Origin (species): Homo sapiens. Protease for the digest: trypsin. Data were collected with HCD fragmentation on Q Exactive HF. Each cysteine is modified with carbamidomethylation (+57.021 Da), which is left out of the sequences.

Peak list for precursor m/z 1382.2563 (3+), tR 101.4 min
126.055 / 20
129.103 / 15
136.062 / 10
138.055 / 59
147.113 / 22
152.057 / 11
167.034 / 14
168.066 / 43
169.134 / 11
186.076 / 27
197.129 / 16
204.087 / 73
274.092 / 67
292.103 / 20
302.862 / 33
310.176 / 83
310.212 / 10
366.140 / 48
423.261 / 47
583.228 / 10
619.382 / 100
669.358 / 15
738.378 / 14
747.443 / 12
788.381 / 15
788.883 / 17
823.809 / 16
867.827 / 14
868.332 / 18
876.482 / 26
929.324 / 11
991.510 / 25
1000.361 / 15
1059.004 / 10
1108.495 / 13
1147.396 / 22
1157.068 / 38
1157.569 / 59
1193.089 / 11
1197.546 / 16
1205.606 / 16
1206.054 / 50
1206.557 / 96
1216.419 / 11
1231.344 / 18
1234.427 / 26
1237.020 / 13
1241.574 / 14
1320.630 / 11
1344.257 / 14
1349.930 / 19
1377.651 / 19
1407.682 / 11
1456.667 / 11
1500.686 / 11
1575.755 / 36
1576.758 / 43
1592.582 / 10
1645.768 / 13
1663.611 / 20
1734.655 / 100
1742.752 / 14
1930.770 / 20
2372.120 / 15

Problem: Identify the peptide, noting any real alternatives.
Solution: {"ICDGHGCEAM(ox)SPSSSAAPVSSGLQS(ph)PTGDDVDEQPVIYK": "90%"}

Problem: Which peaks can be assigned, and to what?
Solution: 147.11: y(1) | 310.18: y(2) | 423.26: y(3) | 619.38: y(5) | 747.44: y(6) | 876.48: y(7) | 991.51: y(8) | 1205.61: y(10) | 1320.63: y(11) | 1377.65: y(12) | 1575.76: y(14) | 788.38: y(14) 2+ | 1742.75: y(15) | 1206.05: y(22) 2+ | 1241.57: y(23) 2+ | 583.23: b(5) | 929.32: b(8) | 1000.36: b(9) | 1147.40: b(10) | 1234.43: b(11) | 1592.58: b(15) | 1663.61: b(16) | 1734.66: b(17) | 867.83: b(17) 2+ | 1930.77: b(19) | 129.10: y(1)-H2O | 1059.00: y(20)-H3PO4 2+ | 1157.07: y(22)-H3PO4 2+ | 1197.55: y(22)-NH3 2+ | 1216.42: b(11)-H2O | 169.13: int. PV-CO | 197.13: int. PV | 310.21: int. PVI | 788.88: y(14) 2+ isotope | 868.33: b(17) 2+ isotope | 1157.57: y(22)-H3PO4 2+ isotope | 1206.56: y(22) 2+ isotope | 1576.76: y(14) isotope